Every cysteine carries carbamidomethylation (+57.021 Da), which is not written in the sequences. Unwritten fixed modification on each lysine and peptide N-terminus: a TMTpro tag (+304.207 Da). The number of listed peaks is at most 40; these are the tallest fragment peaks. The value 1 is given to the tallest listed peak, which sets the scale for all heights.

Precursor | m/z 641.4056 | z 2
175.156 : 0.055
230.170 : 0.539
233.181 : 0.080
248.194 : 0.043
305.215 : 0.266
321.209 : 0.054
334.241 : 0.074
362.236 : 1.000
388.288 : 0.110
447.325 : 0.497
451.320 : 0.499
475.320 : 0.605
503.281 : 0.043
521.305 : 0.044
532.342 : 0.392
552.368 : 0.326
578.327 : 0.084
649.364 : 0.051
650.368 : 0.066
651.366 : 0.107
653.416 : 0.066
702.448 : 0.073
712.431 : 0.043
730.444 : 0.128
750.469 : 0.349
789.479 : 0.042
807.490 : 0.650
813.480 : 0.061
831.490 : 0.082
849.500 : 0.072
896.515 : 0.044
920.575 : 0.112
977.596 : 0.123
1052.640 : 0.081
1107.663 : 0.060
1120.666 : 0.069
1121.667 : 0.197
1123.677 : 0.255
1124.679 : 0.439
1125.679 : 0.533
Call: GIGPTTK
Confidence in the match: 99%
Not ruled out: n/a
Chemical formula: C45[13C]14H102N10[15N]4O16; Theoretical neutral mass: 1280.7949 Da; Error: +1.3 ppm; Share of listed intensity explained: 63%; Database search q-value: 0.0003; Order not fixed by the main ion series: none
Identified fragments:
305.215	cleaved tag
334.241	a1
362.236	b1
447.325	a2
451.320	y1
475.320	b2
532.342	b3
552.368	y2
653.416	y3
702.448	a5
712.431	b5-18
730.444	b5
750.469	y4
789.479	y5-18
807.490	y5
813.480	b6-18
831.490	b6
920.575	y6

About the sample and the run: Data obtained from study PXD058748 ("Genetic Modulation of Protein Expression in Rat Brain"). Origin (species): Rattus norvegicus. Proteolytic enzyme: trypsin. Fragmentation by HCD; spectra measured on Orbitrap Fusion.